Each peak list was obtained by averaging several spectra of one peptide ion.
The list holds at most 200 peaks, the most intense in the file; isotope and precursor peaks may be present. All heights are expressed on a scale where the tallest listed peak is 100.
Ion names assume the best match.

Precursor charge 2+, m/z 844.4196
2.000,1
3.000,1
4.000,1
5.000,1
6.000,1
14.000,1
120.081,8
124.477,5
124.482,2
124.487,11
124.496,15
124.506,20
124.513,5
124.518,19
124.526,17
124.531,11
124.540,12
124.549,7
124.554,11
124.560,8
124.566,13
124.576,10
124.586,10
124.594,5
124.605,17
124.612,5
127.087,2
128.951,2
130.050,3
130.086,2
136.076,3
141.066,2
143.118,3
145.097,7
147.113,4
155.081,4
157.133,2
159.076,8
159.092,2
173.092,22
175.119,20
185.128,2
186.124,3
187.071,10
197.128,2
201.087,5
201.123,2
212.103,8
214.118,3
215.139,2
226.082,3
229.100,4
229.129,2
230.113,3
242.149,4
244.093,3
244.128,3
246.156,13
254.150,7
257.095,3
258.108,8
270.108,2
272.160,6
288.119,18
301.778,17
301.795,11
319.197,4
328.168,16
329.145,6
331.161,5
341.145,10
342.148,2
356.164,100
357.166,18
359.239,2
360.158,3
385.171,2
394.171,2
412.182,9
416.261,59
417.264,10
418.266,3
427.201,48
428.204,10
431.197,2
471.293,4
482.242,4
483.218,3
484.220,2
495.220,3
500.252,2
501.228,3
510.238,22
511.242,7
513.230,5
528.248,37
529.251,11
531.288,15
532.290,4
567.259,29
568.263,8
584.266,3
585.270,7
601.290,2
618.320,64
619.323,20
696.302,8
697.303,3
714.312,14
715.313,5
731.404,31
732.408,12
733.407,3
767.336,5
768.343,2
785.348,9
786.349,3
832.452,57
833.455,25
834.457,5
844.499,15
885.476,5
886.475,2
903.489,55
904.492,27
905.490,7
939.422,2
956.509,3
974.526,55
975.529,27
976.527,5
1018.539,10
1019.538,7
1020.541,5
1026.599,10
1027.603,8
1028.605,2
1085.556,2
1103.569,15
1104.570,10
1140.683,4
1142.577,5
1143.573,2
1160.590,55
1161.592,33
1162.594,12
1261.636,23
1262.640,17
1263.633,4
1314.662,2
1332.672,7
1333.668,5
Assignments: 175.12 [y1 +R], 246.16 [y2 +A], 359.24 [y3 +L], 416.26 [y4 +G], 531.29 [y5 +D], 618.32 [y6 +S], 731.40 [y7 +I], 832.45 [y8 +T], 903.49 [y9 +A], 974.53 [y10 +A], 1103.57 [y11 +E], 1160.59 [y12 +G], 1261.64 [y13 +T], 1332.67 [y14 +A], 257.10 [b2 +C[+39.9949]L], 356.16 [b3 +V], 427.20 [b4 +A], 528.25 [b5 +T], 585.27 [b6 +G], 714.31 [b7 +E], 785.35 [b8 +A], 229.13 [y2-NH3], 601.29 [y6-NH3], 885.48 [y9-H2O], 956.51 [y10-H2O], 1085.56 [y11-H2O], 1142.58 [y12-H2O], 1314.66 [y14-H2O], 510.24 [b5-H2O], 567.26 [b6-H2O], 696.30 [b7-H2O], 767.34 [b8-H2O], 939.42 [b10-H2O], 229.10 [a2], 328.17 [a3], 500.25 [a5], 141.07 [internal-TG-H2O], 145.10 [internal-AT-CO], 155.08 [internal-AT-H2O], 157.13 [internal-LA-CO], 159.08 [internal-TG], 173.09 [internal-AT], 185.13 [internal-LA], 187.07 [internal-GE], 197.13 [internal-TI-H2O], 201.09 [internal-EA], 201.12 [internal-IS], 212.10 [internal-ATG-H2O], 215.14 [internal-TI], 230.11 [internal-ATG], 242.15 [internal-GLA], 244.13 [internal-AAT], 254.15 [internal-VAT-H2O], 258.11 [internal-GEA], 270.11 [internal-TGE-H2O], 272.16 [internal-VAT], 288.12 [internal-TGE], 329.15 [internal-GEAA], 357.17 [b3 isotope], 417.26 [y4 isotope], 418.27 [y4 2nd isotope], 428.20 [b4 isotope], 511.24 [b5-H2O isotope], 529.25 [b5 isotope], 532.29 [y5 isotope], 568.26 [b6-H2O isotope], 619.32 [y6 isotope], 697.30 [b7-H2O isotope], 715.31 [b7 isotope], 732.41 [y7 isotope], 733.41 [y7 2nd isotope], 768.34 [b8-H2O isotope], 786.35 [b8 isotope], 833.46 [y8 isotope], 834.46 [y8 2nd isotope], 886.48 [y9-H2O isotope], 904.49 [y9 isotope], 905.49 [y9 2nd isotope], 975.53 [y10 isotope], 976.53 [y10 2nd isotope], 1104.57 [y11 isotope], 1143.57 [y12-H2O isotope], 1161.59 [y12 isotope], 1162.59 [y12 2nd isotope], 1262.64 [y13 isotope], 1263.63 [y13 2nd isotope], 1333.67 [y14 isotope]
Leading candidate: C[+39.9949]LVATGEAATISDGLAR (0.99)
Share of listed intensity explained: 75%
Order not fixed by the main ion series: C1-L2

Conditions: Sampled organism(s): Escherichia coli. Which fragmentation method? HCD.